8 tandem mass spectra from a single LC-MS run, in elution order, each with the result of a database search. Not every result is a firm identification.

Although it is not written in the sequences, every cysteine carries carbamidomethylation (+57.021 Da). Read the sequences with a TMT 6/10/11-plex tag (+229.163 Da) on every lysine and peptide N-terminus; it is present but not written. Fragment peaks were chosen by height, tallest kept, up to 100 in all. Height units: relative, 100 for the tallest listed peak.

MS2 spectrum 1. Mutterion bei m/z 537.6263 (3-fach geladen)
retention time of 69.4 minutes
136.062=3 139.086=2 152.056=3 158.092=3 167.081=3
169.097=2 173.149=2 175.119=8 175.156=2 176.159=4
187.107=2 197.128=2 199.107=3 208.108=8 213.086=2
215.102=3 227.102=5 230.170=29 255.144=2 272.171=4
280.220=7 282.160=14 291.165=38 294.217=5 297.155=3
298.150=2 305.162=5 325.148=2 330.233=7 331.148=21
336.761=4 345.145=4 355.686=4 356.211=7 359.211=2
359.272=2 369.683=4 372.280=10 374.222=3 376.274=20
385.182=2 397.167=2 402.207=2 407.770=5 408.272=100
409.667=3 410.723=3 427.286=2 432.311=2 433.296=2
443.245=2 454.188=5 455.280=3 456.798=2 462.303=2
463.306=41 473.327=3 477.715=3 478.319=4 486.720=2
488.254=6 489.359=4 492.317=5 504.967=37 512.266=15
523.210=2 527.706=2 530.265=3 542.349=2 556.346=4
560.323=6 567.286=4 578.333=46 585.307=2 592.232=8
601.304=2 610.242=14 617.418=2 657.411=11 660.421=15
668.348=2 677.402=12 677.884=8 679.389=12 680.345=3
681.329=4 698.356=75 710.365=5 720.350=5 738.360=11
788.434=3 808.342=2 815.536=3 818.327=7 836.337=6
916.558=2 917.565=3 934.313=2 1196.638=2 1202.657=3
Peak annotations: 408.272 = b3++; 698.356 = y7-H3PO4; 504.967 = precursor-H3PO4+++; 230.170 = intact tag; 175.119 = y1; 492.317 = b5++; 710.365 = b9-NH3++; 294.217 = b1++; 556.346 = b6++; 815.536 = b3; 530.265 = y5-H3PO4; 158.092 = y1-NH3; 297.155 = internal PAQ; 456.798 = b4++; 601.304 = y6-H3PO4; 402.207 = y4-H3PO4
Best hit: KLDPAQS[Phospho]ASR (prob. 75%); or KLDPAQSAS[Phospho]R (prob. 20%)
Source protein: Spectrin alpha chain, non-erythrocytic 1 (SPTAN1, Q13813)
Residues: 1023-1032
Species: Homo sapiens

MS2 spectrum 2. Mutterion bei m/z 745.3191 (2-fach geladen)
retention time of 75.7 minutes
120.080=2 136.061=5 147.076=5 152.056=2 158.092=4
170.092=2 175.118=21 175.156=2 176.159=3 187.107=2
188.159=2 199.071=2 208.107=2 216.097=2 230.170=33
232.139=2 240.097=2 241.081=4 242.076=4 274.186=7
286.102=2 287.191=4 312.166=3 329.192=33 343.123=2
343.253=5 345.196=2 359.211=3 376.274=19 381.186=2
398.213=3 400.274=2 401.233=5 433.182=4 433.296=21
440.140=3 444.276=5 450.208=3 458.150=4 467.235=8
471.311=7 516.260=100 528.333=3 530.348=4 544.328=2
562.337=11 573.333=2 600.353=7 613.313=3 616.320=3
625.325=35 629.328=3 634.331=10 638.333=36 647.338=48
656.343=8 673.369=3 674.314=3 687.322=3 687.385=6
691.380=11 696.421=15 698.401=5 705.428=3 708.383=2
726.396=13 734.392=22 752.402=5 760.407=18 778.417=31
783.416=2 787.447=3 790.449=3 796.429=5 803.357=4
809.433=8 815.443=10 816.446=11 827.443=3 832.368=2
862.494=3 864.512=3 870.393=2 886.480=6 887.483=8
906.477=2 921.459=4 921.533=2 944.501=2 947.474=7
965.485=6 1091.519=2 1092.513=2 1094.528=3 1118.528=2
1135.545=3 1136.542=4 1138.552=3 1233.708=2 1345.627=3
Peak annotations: 516.260 = b3; 329.192 = y3; 230.170 = intact tag; 175.118 = y1; 726.396 = b5; 809.433 = b6-H2O; 698.401 = a5; 401.233 = b2; 158.092 = y1-NH3; 287.191 = b1; 613.313 = b4; 398.213 = y4-H3PO4; 312.166 = y3-NH3; 827.443 = b6; 232.139 = y2; 708.383 = b5-H2O
Best hit: GNDPLTS[Phospho]S[Phospho]PGR (prob. 95%)
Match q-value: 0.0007
Source protein: DNA replication licensing factor MCM2 (MCM2, P49736)
Residues: 20-30
Species: Homo sapiens

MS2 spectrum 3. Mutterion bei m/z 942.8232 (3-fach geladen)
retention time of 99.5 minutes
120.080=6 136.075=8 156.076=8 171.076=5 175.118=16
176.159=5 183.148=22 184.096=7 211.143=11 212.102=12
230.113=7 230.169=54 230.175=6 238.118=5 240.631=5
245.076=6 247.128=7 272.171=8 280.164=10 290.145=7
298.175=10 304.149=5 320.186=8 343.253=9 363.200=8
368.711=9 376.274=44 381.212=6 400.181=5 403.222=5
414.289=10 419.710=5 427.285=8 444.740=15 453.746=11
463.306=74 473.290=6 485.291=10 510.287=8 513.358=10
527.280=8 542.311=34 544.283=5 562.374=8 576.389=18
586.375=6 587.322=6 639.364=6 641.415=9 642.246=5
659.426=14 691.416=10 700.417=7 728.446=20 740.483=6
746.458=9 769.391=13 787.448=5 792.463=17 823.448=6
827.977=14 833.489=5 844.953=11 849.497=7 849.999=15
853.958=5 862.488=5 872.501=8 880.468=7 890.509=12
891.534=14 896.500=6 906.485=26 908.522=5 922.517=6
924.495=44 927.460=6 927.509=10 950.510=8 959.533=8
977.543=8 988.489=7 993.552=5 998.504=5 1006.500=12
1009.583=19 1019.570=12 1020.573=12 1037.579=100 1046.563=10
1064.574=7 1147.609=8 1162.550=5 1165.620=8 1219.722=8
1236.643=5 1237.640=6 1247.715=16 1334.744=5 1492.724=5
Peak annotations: 1037.579 = b9; 463.306 = y2; 230.169 = intact tag; 924.495 = b8; 376.274 = y1; 542.311 = b4; 906.485 = b8-H2O; 183.148 = internal LP-CO; 1009.583 = a9; 576.389 = y3; 1247.715 = b11; 659.426 = y4-H3PO4; 890.509 = y7-H3PO4; 1020.573 = b9-H2O 13C; 1019.570 = b9-H2O; 212.102 = internal TQ-H2O; 211.143 = internal LP; 298.175 = internal PLS; 485.291 = b3; 280.164 = internal PLS-H2O; 746.458 = y5-H3PO4; 1165.620 = y10-H3PO4; 977.543 = y8-H3PO4; 527.280 = internal PLSTQ; 1219.722 = a11; 1064.574 = y9-H3PO4; 988.489 = y7; 230.113 = internal TQ; 823.448 = b7; 639.364 = b5; 896.500 = a8; 1162.550 = y9; 1334.744 = b12; 833.489 = y6-H3PO4
Best hit: GPTGPPSTLPLSTQTSSGSST[Phospho]LSK (prob. 85%); or GPTGPPSTLPLSTQTSSGSS[Phospho]TLSK (prob. 10%)
Source protein: Arf-GAP with SH3 domain, ANK repeat and PH domain-containing protein 1 (ASAP1, Q9ULH1)
Residues: 801-824
Species: Homo sapiens

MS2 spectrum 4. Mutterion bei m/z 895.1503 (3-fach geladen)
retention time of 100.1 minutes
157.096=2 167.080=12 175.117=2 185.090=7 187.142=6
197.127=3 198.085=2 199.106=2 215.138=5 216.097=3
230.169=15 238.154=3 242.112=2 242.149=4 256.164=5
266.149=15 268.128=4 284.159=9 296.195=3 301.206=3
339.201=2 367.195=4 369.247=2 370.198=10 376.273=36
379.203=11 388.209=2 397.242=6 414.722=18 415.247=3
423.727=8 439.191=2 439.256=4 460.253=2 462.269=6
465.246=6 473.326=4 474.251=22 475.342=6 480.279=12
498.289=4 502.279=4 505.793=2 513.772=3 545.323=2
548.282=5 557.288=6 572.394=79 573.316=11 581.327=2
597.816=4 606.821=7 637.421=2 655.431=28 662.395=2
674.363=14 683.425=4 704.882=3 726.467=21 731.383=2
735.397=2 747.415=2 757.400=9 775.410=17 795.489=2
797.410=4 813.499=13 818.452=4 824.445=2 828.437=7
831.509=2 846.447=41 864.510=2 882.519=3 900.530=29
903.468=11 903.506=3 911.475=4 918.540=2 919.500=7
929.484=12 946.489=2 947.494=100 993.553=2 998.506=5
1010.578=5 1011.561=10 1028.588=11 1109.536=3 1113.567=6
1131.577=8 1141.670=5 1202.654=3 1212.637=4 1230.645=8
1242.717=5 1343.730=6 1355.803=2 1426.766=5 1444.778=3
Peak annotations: 947.494 = b8; 572.394 = y3; 846.447 = b7; 376.273 = y1; 900.530 = y7-H3PO4; 655.431 = y4-H3PO4; 726.467 = y5-H3PO4; 775.410 = b6; 230.169 = intact tag; 266.149 = internal PSV-H2O; 674.363 = b5; 813.499 = y6-H3PO4; 167.080 = internal PS-H2O; 929.484 = b8-H2O; 573.316 = b4; 1028.588 = y8-H3PO4; 284.159 = internal PSV; 757.400 = b6-H2O; 1131.577 = b10; 1230.645 = b11; 919.500 = y15++; 185.090 = internal PS; 828.437 = b7-H2O; 1113.567 = b10-H2O; 187.142 = internal LT-CO; 1343.730 = b12; 397.242 = internal PSVL; 475.342 = y2; 998.506 = y7; 215.138 = internal LT; 1426.766 = b13-H2O; 1141.670 = y9-H3PO4; 1242.717 = y10-H3PO4; 1212.637 = b11-H2O; 242.149 = internal IQ; 502.279 = b3; 911.475 = y6; 818.452 = a7; 498.289 = internal PSVLT; 1109.536 = y8-NH3; 216.097 = internal QS; 415.247 = b2; 301.206 = b1; 1202.654 = a11; 1444.778 = b13; 197.127 = internal PV; 735.397 = y4-H2O; 198.085 = internal QS-H2O; 824.445 = y5; 157.096 = internal PS-CO; 1355.803 = y11-H3PO4; 747.415 = a6; 946.489 = y16-NH3++; 545.323 = a4; 199.106 = internal TP
Best hit: ANSATTATPSVLTIQSSAT[Phospho]PVK (prob. 99%)
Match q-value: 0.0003
Source protein: BMP-2-inducible protein kinase (BMP2K, Q9NSY1)
Residues: 376-397
Species: Homo sapiens

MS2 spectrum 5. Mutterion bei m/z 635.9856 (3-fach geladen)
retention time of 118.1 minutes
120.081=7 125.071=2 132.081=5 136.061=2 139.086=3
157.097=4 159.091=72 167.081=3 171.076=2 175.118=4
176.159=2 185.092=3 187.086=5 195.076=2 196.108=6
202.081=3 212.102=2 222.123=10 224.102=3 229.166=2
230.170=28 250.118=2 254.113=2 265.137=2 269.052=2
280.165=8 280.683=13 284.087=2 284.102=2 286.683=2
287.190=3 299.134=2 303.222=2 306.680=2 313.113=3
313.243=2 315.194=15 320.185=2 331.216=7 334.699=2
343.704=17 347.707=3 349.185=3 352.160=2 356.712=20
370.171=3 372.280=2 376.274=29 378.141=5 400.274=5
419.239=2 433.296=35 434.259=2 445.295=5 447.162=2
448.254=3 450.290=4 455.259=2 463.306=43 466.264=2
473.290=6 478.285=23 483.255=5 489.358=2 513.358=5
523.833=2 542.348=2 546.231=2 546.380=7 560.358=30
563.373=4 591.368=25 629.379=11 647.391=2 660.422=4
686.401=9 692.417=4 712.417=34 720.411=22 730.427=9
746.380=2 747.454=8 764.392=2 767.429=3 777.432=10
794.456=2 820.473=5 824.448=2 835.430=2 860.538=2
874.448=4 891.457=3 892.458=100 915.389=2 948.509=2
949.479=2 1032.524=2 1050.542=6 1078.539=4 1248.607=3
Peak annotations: 892.458 = b6; 159.091 = immonium W; 463.306 = y2; 560.358 = y3; 376.274 = y1; 230.170 = intact tag; 591.368 = b3; 478.285 = b2; 720.411 = b4; 315.194 = y4-H3PO4++; 280.683 = y3++; 629.379 = y4-H3PO4; 777.432 = b5; 730.427 = y5-H3PO4; 331.216 = b1; 120.081 = immonium F; 1050.542 = a7; 445.295 = y2-H2O; 450.290 = a2; 1078.539 = b7; 874.448 = b6-H2O; 563.373 = a3; 692.417 = a4; 157.097 = internal PS-CO; 185.092 = internal PS; 167.081 = internal PS-H2O; 1248.607 = b9-H3PO4; 542.348 = y3-H2O; 269.052 = internal TS[Phospho]; 303.222 = a1
Best hit: TFLEGDWTS[Phospho]PSK (prob. 85%); or TFLEGDWT[Phospho]SPSK (prob. 15%)
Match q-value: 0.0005
Source protein: Putative RNA-binding protein 15B (RBM15B, Q8NDT2)
Residues: 544-555
Species: Homo sapiens

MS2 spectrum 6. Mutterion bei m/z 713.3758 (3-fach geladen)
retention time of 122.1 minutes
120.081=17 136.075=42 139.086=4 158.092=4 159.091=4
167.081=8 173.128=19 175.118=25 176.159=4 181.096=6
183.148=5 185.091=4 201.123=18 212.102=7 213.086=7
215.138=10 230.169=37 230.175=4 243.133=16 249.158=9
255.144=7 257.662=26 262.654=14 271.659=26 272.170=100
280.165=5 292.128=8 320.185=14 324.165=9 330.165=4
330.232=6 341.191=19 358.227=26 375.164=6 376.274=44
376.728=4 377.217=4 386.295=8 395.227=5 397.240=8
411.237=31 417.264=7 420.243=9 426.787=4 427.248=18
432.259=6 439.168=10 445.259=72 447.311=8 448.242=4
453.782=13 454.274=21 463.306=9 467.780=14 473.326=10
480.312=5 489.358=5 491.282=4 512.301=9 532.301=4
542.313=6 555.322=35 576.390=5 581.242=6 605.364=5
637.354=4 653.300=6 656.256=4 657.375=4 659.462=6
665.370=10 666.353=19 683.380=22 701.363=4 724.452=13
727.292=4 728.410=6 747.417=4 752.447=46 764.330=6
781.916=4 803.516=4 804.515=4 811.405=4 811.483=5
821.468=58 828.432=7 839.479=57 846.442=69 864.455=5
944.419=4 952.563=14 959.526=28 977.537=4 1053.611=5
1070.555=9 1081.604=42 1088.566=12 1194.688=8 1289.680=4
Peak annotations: 272.170 = y2; 445.259 = b2; 846.442 = y7-H3PO4; 821.468 = b6-H2O; 839.479 = b6; 752.447 = b5; 136.075 = immonium Y; 1081.604 = b8; 230.169 = intact tag; 555.322 = y5-H3PO4; 959.526 = y8-H3PO4; 358.227 = b1; 175.118 = y1; 683.380 = y6-H3PO4; 454.274 = y4-H3PO4; 173.128 = internal LS-CO; 341.191 = y3-H3PO4; 201.123 = internal LS; 427.248 = b2-H2O; 243.133 = internal LE; 952.563 = b7; 724.452 = a5; 1088.566 = y9-H3PO4; 439.168 = y3; 215.138 = internal TL; 1194.688 = b9; 292.128 = internal YQ; 167.081 = internal SP-H2O; 255.144 = y2-NH3; 417.264 = a2; 764.330 = y6-NH3; 653.300 = y5; 330.232 = a1; 542.313 = b3; 1053.611 = a8; 395.227 = internal SPPL; 811.483 = a6; 330.165 = internal SLE; 185.091 = internal SP; 637.354 = internal PPLSLE; 944.419 = y7; 158.092 = y1-NH3
Best hit: QSPPLSLEIYQTLS[Phospho]PR (prob. 99%)
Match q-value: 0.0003
Source protein: Stromal interaction molecule 2 (STIM2, Q9P246)
Residues: 608-623
Species: Homo sapiens

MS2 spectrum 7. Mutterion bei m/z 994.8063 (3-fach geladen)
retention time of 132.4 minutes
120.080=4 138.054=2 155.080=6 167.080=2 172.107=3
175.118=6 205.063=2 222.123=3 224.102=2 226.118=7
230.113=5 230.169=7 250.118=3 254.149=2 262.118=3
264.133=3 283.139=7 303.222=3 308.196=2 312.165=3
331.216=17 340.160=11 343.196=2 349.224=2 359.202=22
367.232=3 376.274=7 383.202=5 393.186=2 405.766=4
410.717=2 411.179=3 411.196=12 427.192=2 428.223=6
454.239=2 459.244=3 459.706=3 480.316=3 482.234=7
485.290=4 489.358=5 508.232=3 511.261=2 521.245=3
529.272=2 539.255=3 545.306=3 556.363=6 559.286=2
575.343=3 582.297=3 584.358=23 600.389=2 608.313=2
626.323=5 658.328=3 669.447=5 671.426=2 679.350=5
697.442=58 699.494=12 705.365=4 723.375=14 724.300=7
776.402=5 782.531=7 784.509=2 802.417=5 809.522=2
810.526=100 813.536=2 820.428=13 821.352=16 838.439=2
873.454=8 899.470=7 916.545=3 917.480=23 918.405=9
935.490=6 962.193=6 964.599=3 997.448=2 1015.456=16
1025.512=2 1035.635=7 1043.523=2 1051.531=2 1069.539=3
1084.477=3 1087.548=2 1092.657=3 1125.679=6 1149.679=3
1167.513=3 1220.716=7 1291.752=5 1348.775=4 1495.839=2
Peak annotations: 810.526 = b6; 697.442 = b5; 917.480 = y9-H3PO4; 584.358 = b4; 359.202 = y3; 331.216 = b1; 1015.456 = y9; 821.352 = y7; 723.375 = y7-H3PO4; 820.428 = y8-H3PO4; 411.196 = internal PGAGGA; 340.160 = internal PGAGG; 918.405 = y8; 724.300 = y6; 782.531 = a6; 230.169 = intact tag; 1220.716 = b12; 226.118 = internal PGA; 1035.635 = b9; 283.139 = internal PGAG; 175.118 = y1; 428.223 = y4-H3PO4; 556.363 = a4; 155.080 = internal PG; 626.323 = y6-H3PO4; 1291.752 = b13; 669.447 = a5; 485.290 = b3; 1348.775 = b14; 120.080 = immonium F; 1149.679 = b11; 964.599 = b8; 508.232 = y9++; 480.316 = internal PGVLL; 411.179 = y7++; 262.118 = internal GFG; 303.222 = a1; 459.706 = y8++; 1092.657 = b10; 367.232 = internal PGVL; 1084.477 = y10-H3PO4; 459.244 = y9-H3PO4++; 1495.839 = b15; 997.448 = y9-H2O; 529.272 = y5-H3PO4; 254.149 = internal PGV; 205.063 = internal GM[Oxidation]; 410.717 = y8-H3PO4++
Best hit: TPGVLLPGAGGAAGFGM[Oxidation]TS[Phospho]PPPPTS[Phospho]PSR (prob. 95%)

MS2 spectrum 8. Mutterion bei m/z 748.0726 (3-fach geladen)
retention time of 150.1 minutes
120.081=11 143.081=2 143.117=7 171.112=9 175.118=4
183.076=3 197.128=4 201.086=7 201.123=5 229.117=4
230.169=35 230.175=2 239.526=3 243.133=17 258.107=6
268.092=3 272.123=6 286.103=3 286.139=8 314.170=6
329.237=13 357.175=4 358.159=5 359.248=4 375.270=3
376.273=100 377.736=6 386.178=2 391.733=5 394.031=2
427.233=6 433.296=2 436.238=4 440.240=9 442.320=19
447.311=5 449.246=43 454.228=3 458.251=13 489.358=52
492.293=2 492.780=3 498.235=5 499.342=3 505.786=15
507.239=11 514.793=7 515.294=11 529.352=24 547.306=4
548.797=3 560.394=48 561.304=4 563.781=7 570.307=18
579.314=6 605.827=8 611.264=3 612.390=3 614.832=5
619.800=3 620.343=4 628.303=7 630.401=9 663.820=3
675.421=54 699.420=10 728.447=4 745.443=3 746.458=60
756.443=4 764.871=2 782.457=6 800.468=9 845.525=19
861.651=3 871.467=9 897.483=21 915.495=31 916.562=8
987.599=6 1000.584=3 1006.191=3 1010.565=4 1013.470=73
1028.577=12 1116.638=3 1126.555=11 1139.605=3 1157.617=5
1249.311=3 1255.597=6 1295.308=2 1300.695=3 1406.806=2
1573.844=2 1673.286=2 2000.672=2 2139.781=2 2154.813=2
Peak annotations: 376.273 = y1; 1013.470 = b7; 746.458 = y5; 675.421 = y4; 489.358 = y2; 560.394 = y3; 230.169 = intact tag; 915.495 = b7-H3PO4; 529.352 = b3; 442.320 = b2; 845.525 = y6; 243.133 = internal LE; 329.237 = b1; 1028.577 = b8-H3PO4; 1126.555 = b8; 699.420 = b5-H3PO4; 800.468 = b6-H3PO4; 171.112 = internal AV; 630.401 = b4; 916.562 = y7; 286.139 = internal VAD; 201.086 = internal EA; 143.117 = internal AV-CO; 314.170 = internal LEA; 1255.597 = b9; 272.123 = internal EAA; 987.599 = y8; 258.107 = internal ADA; 201.123 = internal LS; 358.159 = internal DLE; 1157.617 = b9-H3PO4; 728.447 = y5-H2O; 359.248 = y1-NH3; 357.175 = internal AVAD; 229.117 = internal DL; 183.076 = internal EA-H2O; 612.390 = b4-H2O; 1116.638 = y9; 143.081 = internal AA
Best hit: VLSTS[Phospho]TDLEAAVADALK (prob. 75%); or VLSTST[Phospho]DLEAAVADALK (prob. 20%)
Source protein: CLIP-associating protein 1 (CLASP1, Q7Z460)
Residues: 793-809
Species: Homo sapiens

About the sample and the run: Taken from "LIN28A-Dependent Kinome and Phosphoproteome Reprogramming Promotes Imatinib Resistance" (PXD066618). The sample was prepared from Homo sapiens. Experimental condition: material: cells; medium: IMDM with GlutaMAX and 10% fetal bovine serum; extract: pSer/pThr phosphopeptides (Ti4+-IMAC). Digestion protease: trypsin. Data were collected with HCD fragmentation on Q Exactive Plus.